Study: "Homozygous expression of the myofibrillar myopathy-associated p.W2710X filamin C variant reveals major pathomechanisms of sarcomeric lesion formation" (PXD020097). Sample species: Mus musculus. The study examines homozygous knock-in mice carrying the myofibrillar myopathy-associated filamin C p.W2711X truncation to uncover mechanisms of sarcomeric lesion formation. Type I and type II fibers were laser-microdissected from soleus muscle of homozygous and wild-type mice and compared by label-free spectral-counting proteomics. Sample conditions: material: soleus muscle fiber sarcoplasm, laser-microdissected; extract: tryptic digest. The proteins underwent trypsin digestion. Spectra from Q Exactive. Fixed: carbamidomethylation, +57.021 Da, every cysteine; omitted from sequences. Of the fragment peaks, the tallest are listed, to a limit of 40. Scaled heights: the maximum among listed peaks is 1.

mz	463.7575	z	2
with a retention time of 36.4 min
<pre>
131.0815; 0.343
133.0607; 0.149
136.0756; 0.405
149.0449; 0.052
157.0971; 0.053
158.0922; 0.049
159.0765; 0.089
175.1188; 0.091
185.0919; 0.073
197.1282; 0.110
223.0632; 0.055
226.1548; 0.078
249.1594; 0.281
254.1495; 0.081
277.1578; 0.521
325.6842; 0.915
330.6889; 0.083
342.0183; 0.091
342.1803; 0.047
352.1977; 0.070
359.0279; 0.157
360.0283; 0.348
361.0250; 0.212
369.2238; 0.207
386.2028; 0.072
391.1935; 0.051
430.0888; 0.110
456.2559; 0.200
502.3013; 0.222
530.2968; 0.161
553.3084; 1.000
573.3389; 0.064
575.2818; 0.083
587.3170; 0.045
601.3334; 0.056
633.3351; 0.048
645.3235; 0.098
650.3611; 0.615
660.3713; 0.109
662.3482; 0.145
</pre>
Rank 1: LYPPSPPR, 0.99
Modified residues: none
Chemical formula: C44H67N11O11
Explained intensity: 59%
Cleavages seen: 5 of 7
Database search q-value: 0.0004
Protein: Titin (Ttn, A2ASS6)
Position in protein: 15870-15877
Species: Mus musculus
Order not shown by the fragments: L1-Y2
Fragment annotation:
553.3084	y_5+
325.6842	y_6++
650.3611	y_6+
277.1578	b_2+
136.0756	immonium Y
249.1594	a_2+
369.2238	y_3+
456.2559	y_4+
175.1188	y_1+
185.0919	int PS
352.1977	y_3-NH3+
157.0971	int PS-CO
158.0922	y_1-NH3+
633.3351	y_6-NH3+